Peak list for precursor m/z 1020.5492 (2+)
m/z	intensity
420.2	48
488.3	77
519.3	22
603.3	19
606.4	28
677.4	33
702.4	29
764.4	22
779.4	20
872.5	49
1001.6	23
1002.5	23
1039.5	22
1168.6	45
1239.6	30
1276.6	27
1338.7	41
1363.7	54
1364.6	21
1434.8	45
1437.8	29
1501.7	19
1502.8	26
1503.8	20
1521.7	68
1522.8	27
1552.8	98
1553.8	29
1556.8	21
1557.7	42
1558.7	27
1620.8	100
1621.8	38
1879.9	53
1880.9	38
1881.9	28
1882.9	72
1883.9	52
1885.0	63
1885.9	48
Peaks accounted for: b1 = 420.2 | y4 = 488.3 | b2 = 519.3 | y5 = 603.3 | b3 = 606.4 | b4 = 677.4 | y6 = 702.4 | b5 = 764.4 | y8 = 872.5 | y9 = 1001.6 | b7 = 1039.5 | b8 = 1168.6 | b9 = 1239.6 | y11 = 1276.6 | b10 = 1338.7 | y12 = 1363.7 | y12 13C = 1364.6 | y13 = 1434.8 | b11 = 1437.8 | y14 = 1521.7 | y14 13C = 1522.8 | b12 = 1552.8 | b12 13C = 1553.8 | y15 = 1620.8 | y15 13C = 1621.8
Putative peptide: (+304.21)-DVSASFQEAVVDVLTR (firm, 99%)
Mods: a TMTpro tag on the N-terminus
Calculated monoisotopic mass: 2039.0860 Da
Explained intensity: 65%
Cleavages seen: 11 of 15
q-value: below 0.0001
Source protein: tRNA N6-adenosine threonylcarbamoyltransferase (tsaD, A0A291QDS9)
Residues: 245-260
Taxon: Streptomyces formicae
Order taken from the database: F6-Q7, V13-R16

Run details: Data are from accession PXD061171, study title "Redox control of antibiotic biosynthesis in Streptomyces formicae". The biological material was derived from Streptomyces formicae. Sample details: material: whole-cell biomass; medium: SFM agar; time: 5 days growth. The digestion used trypsin. Data were collected with CID fragmentation on Orbitrap Eclipse. MS2 resolution: low (0.5 m/z tolerance).